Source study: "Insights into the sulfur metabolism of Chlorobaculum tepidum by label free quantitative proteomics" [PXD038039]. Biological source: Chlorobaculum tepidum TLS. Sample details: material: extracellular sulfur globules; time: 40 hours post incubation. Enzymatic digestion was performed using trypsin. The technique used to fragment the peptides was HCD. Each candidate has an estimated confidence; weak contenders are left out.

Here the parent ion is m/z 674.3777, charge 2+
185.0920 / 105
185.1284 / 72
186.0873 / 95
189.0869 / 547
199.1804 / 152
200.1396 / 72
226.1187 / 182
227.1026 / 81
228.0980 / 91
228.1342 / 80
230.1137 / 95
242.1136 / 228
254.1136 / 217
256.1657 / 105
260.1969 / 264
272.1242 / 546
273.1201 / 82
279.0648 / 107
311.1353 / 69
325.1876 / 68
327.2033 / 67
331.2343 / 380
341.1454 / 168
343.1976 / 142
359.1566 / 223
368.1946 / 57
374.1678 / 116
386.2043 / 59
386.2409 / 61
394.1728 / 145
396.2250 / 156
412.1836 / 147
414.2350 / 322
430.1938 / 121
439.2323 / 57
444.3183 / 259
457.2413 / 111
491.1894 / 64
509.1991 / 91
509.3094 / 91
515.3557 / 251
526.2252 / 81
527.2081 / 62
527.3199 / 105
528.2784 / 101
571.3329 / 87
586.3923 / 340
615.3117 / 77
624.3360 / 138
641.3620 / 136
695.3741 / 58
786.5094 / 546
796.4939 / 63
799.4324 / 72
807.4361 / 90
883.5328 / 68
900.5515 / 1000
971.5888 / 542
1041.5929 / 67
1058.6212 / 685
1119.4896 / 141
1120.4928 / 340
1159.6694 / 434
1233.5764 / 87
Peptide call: STTSANISAALALK
Confidence: very strong, 99%
Alternatives: none
Modified residues: none; Calculated monoisotopic mass: 1346.7405 Da; Mass error: +0.2 ppm; Explained intensity: 63%; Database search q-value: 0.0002; From protein: Light-independent protochlorophyllide reductase iron-sulfur ATP-binding protein (bchL, Q9F714); Location: 16-29; Species: Chlorobaculum tepidum; Precursor neutral mass: 1346.741 Da
Assignments: internal AL (185.1284); internal AN (186.0873); b2 (189.0869); internal NI-CO (200.1396); internal NI (228.1342); internal SAA (230.1137); internal AAL (256.1657); y2 (260.1969); b3-H2O (272.1242); internal SAN (273.1201); internal AALA (327.2033); y3 (331.2343); internal ISAA (343.1976); b4-H2O (359.1566); internal TSAN (374.1678); internal SANI (386.2043); b5-H2O (430.1938); y4 (444.3183); y5 (515.3557); y12-H2O^2+ (571.3329); y6 (586.3923); y8 (786.5094); y9-NH3 (883.5328); y9 (900.5515); y10 (971.5888); y11-NH3 (1041.5929); y11 (1058.6212); y12 (1159.6694)